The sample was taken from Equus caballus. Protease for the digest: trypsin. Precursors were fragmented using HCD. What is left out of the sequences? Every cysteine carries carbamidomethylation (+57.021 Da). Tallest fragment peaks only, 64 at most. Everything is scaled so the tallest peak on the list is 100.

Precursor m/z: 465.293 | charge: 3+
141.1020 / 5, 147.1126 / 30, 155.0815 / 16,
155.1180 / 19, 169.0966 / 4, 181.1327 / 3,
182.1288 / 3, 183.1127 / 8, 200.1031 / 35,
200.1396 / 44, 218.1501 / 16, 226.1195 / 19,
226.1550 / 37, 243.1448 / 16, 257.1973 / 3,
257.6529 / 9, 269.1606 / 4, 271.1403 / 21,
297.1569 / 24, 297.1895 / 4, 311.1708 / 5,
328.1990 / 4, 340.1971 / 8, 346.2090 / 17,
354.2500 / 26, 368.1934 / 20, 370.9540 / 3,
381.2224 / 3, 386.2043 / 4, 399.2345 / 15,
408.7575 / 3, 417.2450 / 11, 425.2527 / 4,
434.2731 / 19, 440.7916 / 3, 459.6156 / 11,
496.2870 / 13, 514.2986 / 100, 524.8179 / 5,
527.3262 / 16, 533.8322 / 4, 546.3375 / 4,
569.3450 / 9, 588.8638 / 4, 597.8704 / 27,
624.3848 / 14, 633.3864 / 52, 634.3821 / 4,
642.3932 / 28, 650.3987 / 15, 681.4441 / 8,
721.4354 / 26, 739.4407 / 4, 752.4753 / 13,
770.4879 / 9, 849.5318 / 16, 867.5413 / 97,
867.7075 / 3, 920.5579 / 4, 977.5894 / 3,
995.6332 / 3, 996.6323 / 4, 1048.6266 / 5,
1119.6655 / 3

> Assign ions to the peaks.
- int. PA-CO, 141.1020
- y1, 147.1126
- int. PA, 169.0966
- b2-H2O, 182.1288
- b2-NH3, 183.1127
- int. AGA, 200.1031
- b2, 200.1396
- y2, 218.1501
- int. PAG, 226.1195
- int. KP, 226.1550
- int. KK, 257.1973
- y6++, 257.6529
- int. AGAA, 271.1403
- int. PAGA, 297.1569
- int. AKP, 297.1895
- b4-NH3, 311.1708
- b4, 328.1990
- y4, 346.2090
- int. KPK, 354.2500
- int. PAGAA, 368.1934
- b5-H2O, 381.2224
- b5, 399.2345
- y5, 417.2450
- y9++, 434.2731
- b9++, 440.7916
- p-NH3+++, 459.6156
- y6, 514.2986
- b6, 527.3262
- b13++, 588.8638
- y13++, 597.8704
- b7, 624.3848
- y14++, 633.3864
- y7, 642.3932
- b8, 752.4753
- y8, 770.4879
- y9, 867.5413
- y10, 995.6332

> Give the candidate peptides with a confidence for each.
KAGAAKPKKPAGAAK
Probability: 0.99

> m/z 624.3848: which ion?
The peak at m/z 624.3848 is assigned to b7, which represents the first 7 residues (KAGAAKP), charge 1+.